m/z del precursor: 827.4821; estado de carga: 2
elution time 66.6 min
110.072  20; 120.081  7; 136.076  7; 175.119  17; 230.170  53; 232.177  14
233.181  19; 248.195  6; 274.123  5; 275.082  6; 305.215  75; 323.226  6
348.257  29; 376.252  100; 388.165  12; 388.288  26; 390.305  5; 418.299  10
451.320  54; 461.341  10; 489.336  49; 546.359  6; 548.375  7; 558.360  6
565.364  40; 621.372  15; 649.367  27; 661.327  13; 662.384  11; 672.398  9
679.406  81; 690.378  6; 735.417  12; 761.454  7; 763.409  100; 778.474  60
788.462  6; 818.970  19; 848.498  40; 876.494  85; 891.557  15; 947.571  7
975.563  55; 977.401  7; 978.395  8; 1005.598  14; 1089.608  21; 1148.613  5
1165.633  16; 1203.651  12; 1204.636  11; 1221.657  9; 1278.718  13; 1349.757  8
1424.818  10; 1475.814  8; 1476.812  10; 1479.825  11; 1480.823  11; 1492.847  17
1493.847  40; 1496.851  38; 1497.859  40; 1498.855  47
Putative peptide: [TMTpro]-ALC[Carbamidomethyl]NIVNNK[TMTpro]
P(correct): 0.99
Formula: C59[13C]14H126N16[15N]4O20S; Matched intensity: 66%; Bond coverage: 8 of 8; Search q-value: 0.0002; Source protein: Checkpoint protein HUS1 (HUS1, O60921); Protein positions: 251-259; Organism: Homo sapiens
Annotation:
110.072  20 (?); 120.081  7 (?); 136.076  7 (?); 175.119  17 (?); 230.170  53 (?); 232.177  14 (?)
233.181  19 (?); 248.195  6 (?); 274.123  5 (internal-LC[Carbamidomethyl]); 275.082  6 (internal-C[Carbamidomethyl]N); 305.215  75 (whole tag); 323.226  6 (?)
348.257  29 (a1); 376.252  100 (b1); 388.165  12 (internal-LC[Carbamidomethyl]N); 388.288  26 (?); 390.305  5 (?); 418.299  10 (?)
451.320  54 (y1); 461.341  10 (a2); 489.336  49 (b2); 546.359  6 (?); 548.375  7 (?); 558.360  6 (?)
565.364  40 (y2); 621.372  15 (a3); 649.367  27 (b3); 661.327  13 (?); 662.384  11 (y3-NH3); 672.398  9 (?)
679.406  81 (y3); 690.378  6 (?); 735.417  12 (a4); 761.454  7 (y4-NH3); 763.409  100 (b4); 778.474  60 (y4)
788.462  6 (?); 818.970  19 (p-NH3(2+)); 848.498  40 (a5); 876.494  85 (b5); 891.557  15 (y5); 947.571  7 (a6)
975.563  55 (b6); 977.401  7 (?); 978.395  8 (?); 1005.598  14 (y6); 1089.608  21 (b7); 1148.613  5 (y7-NH3)
1165.633  16 (y7); 1203.651  12 (b8); 1204.636  11 (?); 1221.657  9 (?); 1278.718  13 (y8); 1349.757  8 (?)
1424.818  10 (?); 1475.814  8 (?); 1476.812  10 (?); 1479.825  11 (?); 1480.823  11 (?); 1492.847  17 (?)
1493.847  40 (?); 1496.851  38 (?); 1497.859  40 (?); 1498.855  47 (?)

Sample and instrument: Sample conditions: organism: Homo sapiens; influenza A virus; strain: A549; material: cells; fraction: F14. The peptides come from proteins digested with trypsin. Fragmentation was done with HCD.